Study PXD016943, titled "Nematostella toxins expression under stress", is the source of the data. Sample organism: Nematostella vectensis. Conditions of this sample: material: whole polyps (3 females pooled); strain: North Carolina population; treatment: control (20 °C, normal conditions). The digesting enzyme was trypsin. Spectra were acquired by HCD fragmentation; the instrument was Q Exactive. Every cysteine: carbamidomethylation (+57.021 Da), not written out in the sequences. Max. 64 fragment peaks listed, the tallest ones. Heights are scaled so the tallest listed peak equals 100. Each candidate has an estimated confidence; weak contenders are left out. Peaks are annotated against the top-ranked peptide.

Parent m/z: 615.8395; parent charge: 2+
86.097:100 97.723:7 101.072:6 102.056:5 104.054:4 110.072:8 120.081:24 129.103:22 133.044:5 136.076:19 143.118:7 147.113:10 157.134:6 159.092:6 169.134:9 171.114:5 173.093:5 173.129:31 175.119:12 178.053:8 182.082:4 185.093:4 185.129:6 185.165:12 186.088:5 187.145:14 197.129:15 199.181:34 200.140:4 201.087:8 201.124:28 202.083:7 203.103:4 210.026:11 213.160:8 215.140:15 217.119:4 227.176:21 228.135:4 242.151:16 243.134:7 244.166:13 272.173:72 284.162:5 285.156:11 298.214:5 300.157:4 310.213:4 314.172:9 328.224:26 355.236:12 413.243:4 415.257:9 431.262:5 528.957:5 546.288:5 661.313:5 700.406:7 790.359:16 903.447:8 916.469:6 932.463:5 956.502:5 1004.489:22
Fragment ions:
mz,ion
147.11,y1+
431.26,y4+
546.29,y5+
661.31,y6+
790.36,y7+
903.45,y8+
1004.49,y9+
227.18,b2+
328.22,b3+
129.10,y1-H2O+
310.21,b3-H2O+
199.18,a2+
285.16,internal GNL
86.10,imm L/I
102.06,imm E
Likeliest peptide: LLTLEDDGNLK - secure
Molecular formula: C53H91N13O20
Calculated mass: 1229.6503 Da
Explained intensity: 37%
Backbone bonds with an ion: 7 of 10
Protein match: Pleckstrin homology domain-containing family F member 2 (NEMVEDRAFT_v1g229912, A7SCW3)
Protein's organism: Nematostella vectensis
Neutral mass: 1229.664 Da
Stretches of unproven order: G8-L10